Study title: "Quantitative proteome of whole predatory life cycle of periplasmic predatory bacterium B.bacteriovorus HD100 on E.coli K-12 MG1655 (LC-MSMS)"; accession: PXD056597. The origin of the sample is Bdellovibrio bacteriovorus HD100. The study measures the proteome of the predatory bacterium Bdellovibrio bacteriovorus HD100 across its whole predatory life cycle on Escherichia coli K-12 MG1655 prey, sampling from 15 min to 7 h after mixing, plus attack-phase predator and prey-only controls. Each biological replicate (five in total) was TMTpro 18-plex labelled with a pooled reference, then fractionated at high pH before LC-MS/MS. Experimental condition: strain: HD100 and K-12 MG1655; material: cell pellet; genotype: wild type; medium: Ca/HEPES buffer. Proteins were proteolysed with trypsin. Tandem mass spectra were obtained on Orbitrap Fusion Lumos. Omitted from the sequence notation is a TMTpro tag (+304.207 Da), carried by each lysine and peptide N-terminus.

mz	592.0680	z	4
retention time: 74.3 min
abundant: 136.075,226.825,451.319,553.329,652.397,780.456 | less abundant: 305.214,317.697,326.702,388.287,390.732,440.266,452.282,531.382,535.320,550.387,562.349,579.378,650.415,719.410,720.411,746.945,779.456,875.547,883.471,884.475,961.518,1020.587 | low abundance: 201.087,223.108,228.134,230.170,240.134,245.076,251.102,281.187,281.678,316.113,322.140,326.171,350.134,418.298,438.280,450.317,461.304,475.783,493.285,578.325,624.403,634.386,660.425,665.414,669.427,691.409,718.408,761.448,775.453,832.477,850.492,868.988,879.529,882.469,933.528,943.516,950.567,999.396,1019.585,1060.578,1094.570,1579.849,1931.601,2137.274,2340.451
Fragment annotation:
| m/z | ion |
|---|---|
| 451.319 | y1 +K |
| 579.378 | y2 +Q |
| 650.415 | y3 +A |
| 779.456 | y4 +E |
| 850.492 | y5 +A |
| 1094.570 | y7 +DE |
| 452.282 | b1 +F |
| 553.329 | b2 +T |
| 652.397 | b3 +V |
| 780.456 | b4 +Q |
| 879.529 | b5 +V |
| 950.567 | b6 +A |
| 562.349 | y2-NH3 |
| 281.678 | y2-NH3^2 |
| 761.448 | y4-H2O |
| 832.477 | y5-H2O |
| 961.518 | y6-H2O |
| 535.320 | b2-H2O |
| 634.386 | b3-H2O |
| 933.528 | b6-NH3 |
| 1019.585 | b7-H2O |
| 624.403 | a3 |
| 201.087 | internal EA |
| 223.108 | internal SY-CO |
| 228.134 | internal VQ |
| 245.076 | internal DE |
| 251.102 | internal SY |
| 316.113 | internal ADE |
| 322.140 | internal ASY |
| 350.134 | internal YAD |
| 136.075 | Imm-Y |
| 305.214 | whole tag |
Proposed sequence: FTVQVASYADEAEAQK
Chance of being right: 99%
Modifications: only the fixed ones; Elemental formula: C93[13C]14H167N21[15N]4O34; Monoisotopic mass: 2364.2458 Da; Error: -1.2 ppm; Bond coverage: 12 of 15; From protein: A rare lipoprotein A (rlpA, Q6MI39); Position in protein: 198-213; Organism: Bdellovibrio bacteriovorus